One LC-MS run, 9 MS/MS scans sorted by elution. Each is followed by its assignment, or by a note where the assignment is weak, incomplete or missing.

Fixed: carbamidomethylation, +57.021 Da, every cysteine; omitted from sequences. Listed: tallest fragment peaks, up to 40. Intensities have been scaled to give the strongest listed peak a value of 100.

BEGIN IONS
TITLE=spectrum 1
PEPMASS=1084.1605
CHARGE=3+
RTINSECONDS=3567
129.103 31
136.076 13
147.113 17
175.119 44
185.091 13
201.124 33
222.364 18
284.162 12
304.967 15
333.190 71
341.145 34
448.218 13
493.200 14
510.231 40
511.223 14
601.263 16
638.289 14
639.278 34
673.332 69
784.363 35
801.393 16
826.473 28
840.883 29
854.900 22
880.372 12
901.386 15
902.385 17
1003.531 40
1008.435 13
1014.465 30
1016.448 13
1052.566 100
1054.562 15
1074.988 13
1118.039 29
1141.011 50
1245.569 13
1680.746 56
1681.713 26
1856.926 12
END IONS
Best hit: EVGNQQIAEPSVMGEPNSHSELDQPQDWK selected as M+1 0.90
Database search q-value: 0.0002
Labelled peaks: y(2) 333.190 | y(5) 673.332 | y(14) 1680.746 | y(20)^2 1141.011 | b(5)-H2O 510.231 | y(6)-NH3 784.363 | int. EPN 341.145 | b(6)-NH3 639.278 | a(2) 201.124 | y(1)-H2O 129.103 | y(14)^2 840.883 | y(1) 147.113 | y(6) 801.393 | int. PSVMGE 601.263 | b(5)-NH3 511.223 | b(6)-H2O 638.289 | y(10) 1245.569 | y(3) 448.218 | int. PS 185.091 | int. PSV 284.162

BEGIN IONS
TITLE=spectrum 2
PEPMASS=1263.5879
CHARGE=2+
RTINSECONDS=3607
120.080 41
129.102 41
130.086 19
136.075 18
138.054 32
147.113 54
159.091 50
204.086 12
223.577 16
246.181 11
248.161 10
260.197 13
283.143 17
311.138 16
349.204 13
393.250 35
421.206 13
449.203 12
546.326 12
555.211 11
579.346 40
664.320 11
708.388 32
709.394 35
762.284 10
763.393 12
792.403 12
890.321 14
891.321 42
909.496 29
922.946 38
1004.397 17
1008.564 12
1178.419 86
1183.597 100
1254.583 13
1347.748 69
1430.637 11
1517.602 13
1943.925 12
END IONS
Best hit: DDWSGSDGKDDPIEVSKDSVFVK selected as M+1 0.90
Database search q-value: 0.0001
Labelled peaks: b(11) 1178.419 | y(12) 1347.748 | y(1) 147.113 | immonium W 159.091 | y(1)-H2O 129.102 | immonium F 120.080 | y(5) 579.346 | y(3) 393.250 | y(8) 909.496 | y(1)-NH3 130.086 | b(14) 1517.602 | precursor-NH3^2 1254.583 | int. DSVF 449.203 | y(9) 1008.564 | y(2) 246.181

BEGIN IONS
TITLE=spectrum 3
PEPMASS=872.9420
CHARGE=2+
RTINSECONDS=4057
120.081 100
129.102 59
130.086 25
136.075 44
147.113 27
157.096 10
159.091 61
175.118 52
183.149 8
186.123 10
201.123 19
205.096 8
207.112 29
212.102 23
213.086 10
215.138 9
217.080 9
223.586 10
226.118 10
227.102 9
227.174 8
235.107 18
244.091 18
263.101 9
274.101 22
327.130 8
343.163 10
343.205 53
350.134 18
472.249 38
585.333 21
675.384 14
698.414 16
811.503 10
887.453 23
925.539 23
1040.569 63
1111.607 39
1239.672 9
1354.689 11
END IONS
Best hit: GVSFDQAN[Deamidated]NLLIEPAR 0.95
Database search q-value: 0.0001
Labelled peaks: immonium F 120.081 | y(9) 1040.569 | a(2) 129.102 | y(3) 343.205 | y(1) 175.118 | y(10) 1111.607 | y(4) 472.249 | int. SF-CO 207.112 | y(8) 925.539 | y(5) 585.333 | int. SFD 350.134 | int. SF 235.107 | int. DQ 244.091 | y(6) 698.414 | y(12) 1354.689 | b(3)-H2O 226.118 | y(7) 811.503 | b(2) 157.096 | int. FD 263.101 | y(11) 1239.672 | int. EP 227.102 | int. LL 227.174

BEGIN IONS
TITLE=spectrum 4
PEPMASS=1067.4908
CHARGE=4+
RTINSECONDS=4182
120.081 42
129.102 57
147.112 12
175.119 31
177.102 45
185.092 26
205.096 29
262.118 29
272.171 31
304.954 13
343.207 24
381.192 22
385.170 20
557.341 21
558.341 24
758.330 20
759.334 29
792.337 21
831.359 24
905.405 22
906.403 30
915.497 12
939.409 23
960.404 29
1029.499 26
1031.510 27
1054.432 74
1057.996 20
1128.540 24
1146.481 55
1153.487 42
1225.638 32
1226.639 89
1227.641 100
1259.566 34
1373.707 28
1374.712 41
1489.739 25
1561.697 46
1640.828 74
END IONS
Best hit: VSDEASEEPLRGPQGASGPLLDSNEENNLLWEDTSSHER selected as M+2 0.55
Labelled peaks: y(9) 1146.481 | y(10) 1259.566 | y(1) 175.119 | y(8) 960.404 | y(7) 831.359

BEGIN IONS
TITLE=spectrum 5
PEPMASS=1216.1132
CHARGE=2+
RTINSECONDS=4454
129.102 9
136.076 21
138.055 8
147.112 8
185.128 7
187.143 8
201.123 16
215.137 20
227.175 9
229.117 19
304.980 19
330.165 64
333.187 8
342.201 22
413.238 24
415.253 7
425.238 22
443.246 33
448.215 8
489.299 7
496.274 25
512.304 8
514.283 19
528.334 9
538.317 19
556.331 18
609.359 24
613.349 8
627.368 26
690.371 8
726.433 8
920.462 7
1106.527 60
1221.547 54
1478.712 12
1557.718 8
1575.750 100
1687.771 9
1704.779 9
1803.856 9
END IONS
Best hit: TLDLLAVEPGTVN[Deamidated]GETENSTAGLK selected as M+1 0.90
Labelled peaks: y(16) 1575.750 | b(3) 330.165 | y(11) 1106.527 | y(12) 1221.547 | b(4) 443.246 | b(6) 627.368 | b(6)-H2O 609.359 | int. DLLA 413.238 | int. LDL 342.201 | b(4)-H2O 425.238 | b(2) 215.137 | int. LD 229.117 | b(5)-H2O 538.317 | b(5) 556.331 | int. TV 201.123 | int. LL 227.175 | y(1)-H2O 129.102 | y(17) 1704.779 | y(17)-NH3 1687.771 | a(5) 528.334 | y(18) 1803.856 | b(7) 726.433 | a(2) 187.143 | y(1) 147.112 | y(16)-H2O 1557.718 | y(7) 690.371 | y(9) 920.462 | int. LA 185.128 | y(5) 489.299 | a(4) 415.253

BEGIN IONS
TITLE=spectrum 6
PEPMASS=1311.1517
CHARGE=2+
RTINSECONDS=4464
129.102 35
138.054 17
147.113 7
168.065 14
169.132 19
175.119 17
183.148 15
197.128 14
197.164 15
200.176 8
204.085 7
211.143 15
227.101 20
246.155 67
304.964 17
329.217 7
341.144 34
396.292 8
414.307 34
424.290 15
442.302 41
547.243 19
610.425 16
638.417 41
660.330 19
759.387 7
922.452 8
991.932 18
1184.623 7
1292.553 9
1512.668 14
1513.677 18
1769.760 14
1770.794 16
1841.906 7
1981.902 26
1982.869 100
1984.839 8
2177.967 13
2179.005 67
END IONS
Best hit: KVTLPVPDQEGQEEFYVLGEDAR selected as M+2 0.70 or KVTLPVPDQEGQ[Deamidated]EEFYVLGEDAR selected as M+1 0.10 or KVTLPVPDQ[Deamidated]EGQEEFYVLGEDAR selected as M+1 0.05
Labelled peaks (first sequence): y(2) 246.155 | b(6) 638.417 | b(4) 442.302 | a(4) 414.307 | int. PDQ 341.144 | y(17) 1981.902 | y(6) 660.330 | y(5) 547.243 | y(13) 13C 1513.677 | y(1) 175.119 | a(6) 610.425 | b(2)-NH3 211.143 | b(4)-H2O 424.290 | y(13) 1512.668 | y(15) 1769.760 | y(19) 2177.967 | y(8) 922.452 | a(2) 200.176 | b(3) 329.217 | y(7) 759.387

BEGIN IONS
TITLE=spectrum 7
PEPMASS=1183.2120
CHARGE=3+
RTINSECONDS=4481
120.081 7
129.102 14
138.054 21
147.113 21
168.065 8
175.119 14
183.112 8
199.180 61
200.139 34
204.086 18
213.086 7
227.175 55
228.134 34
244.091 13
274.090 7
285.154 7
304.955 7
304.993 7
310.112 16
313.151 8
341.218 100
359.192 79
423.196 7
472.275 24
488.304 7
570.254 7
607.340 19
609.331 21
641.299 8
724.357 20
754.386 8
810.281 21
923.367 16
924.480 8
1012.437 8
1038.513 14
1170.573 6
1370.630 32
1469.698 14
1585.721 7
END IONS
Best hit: LLNLGTATFSAQDENEQEDVSNMNSIDHLPDK selected as M+2 0.85
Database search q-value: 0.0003
Labelled peaks: b(3) 341.218 | y(3) 359.192 | a(2) 199.180 | b(2) 227.175 | int. LN 228.134 | int. LN-CO 200.139 | y(12) 1370.630 | y(4) 472.275 | y(5) 609.331 | y(1) 147.113 | y(6) 724.357 | y(13) 1469.698 | y(1)-H2O 129.102 | y(9) 1038.513 | int. QD 244.091 | y(8) 924.480 | b(29)-NH3^2 1585.721 | int. PD 213.086 | int. NLG 285.154 | immonium F 120.081

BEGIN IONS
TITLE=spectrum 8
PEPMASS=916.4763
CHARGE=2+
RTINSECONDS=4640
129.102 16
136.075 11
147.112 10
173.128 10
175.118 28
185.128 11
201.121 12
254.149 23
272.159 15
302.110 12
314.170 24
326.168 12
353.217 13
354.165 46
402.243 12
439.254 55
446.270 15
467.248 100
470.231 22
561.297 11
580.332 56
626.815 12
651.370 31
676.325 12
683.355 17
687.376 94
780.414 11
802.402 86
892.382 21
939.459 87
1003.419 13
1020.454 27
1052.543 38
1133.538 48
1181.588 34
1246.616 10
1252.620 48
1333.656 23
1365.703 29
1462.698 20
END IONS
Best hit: unassigned

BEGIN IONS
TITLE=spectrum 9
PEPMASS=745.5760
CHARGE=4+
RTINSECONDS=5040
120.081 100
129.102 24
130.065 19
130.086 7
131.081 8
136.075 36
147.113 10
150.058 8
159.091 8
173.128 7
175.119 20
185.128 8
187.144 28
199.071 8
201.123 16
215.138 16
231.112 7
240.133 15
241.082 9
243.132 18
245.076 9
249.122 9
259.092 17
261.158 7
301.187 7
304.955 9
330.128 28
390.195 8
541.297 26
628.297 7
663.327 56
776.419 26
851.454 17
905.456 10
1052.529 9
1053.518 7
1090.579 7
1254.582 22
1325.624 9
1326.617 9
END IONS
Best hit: ASGDGESLDEDSEFTLASDFEIGHFFR selected as M+1 0.90
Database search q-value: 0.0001
Labelled peaks: immonium F 120.081 | y(6) 776.419 | y(10) 1254.582 | y(1) 175.119 | y(7) 905.456 | y(11) 13C 1326.617 | y(8) 1052.529 | y(11) 1325.624 | a(2) 131.081

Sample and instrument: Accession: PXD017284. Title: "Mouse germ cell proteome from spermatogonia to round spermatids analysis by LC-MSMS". The sample was taken from Mus musculus. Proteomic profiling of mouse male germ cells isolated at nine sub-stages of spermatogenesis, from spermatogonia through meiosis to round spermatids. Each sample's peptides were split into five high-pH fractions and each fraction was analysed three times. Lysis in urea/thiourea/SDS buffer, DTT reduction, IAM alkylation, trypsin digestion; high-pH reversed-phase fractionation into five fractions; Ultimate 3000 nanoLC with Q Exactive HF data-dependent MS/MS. Sample details: material: male germ cells; fraction: fraction 1. The protease used was trypsin. Acquired on Q Exactive HF with HCD.